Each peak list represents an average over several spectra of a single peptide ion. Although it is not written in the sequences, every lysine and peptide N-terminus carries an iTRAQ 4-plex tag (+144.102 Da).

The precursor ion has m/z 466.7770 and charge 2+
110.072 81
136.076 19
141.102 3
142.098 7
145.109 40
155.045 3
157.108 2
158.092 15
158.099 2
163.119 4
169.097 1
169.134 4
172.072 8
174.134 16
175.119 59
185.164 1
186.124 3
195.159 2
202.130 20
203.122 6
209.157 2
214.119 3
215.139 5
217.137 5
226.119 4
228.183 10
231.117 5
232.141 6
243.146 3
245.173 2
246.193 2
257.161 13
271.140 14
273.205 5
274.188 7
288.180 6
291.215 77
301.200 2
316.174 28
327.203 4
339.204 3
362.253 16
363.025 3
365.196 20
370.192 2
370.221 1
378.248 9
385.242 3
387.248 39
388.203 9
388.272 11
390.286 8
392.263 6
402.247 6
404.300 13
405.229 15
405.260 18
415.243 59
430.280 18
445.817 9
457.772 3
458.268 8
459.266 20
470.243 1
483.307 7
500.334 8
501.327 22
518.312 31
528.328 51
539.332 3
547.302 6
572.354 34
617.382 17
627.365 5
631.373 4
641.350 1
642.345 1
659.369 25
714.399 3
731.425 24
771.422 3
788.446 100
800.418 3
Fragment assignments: y1 +R at 175.119, y2 +V at 274.188, y3 +M at 405.229, y4 +I at 518.312, y5 +V at 617.382, y6 +N at 731.425, b1 +G at 202.130, b2 +N at 316.174, b3 +V at 415.243, b4 +I at 528.328, b5 +M at 659.369, y1-H2O at 157.108, y1-NH3 at 158.092, y2-NH3 at 257.161, y3-NH3 at 388.203, y6-NH3 at 714.399, b5-NH3 at 642.345, a1 at 174.134, a2 at 288.180, a3 at 387.248, a4 at 500.334, a5 at 631.373, precursor-H2O(2+) at 457.772, precursor-NH3(2+) at 458.268, internal NVI at 327.203, cleaved tag at 145.109
Match: GNVIMVR
Est. probability: 99%
Mods: only the fixed ones | Elemental formula: C37[13C]3H73N12[15N]O10S | Backbone bonds with an ion: 6 of 6

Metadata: This one is from Plasmodium falciparum. Precursors were fragmented using HCD.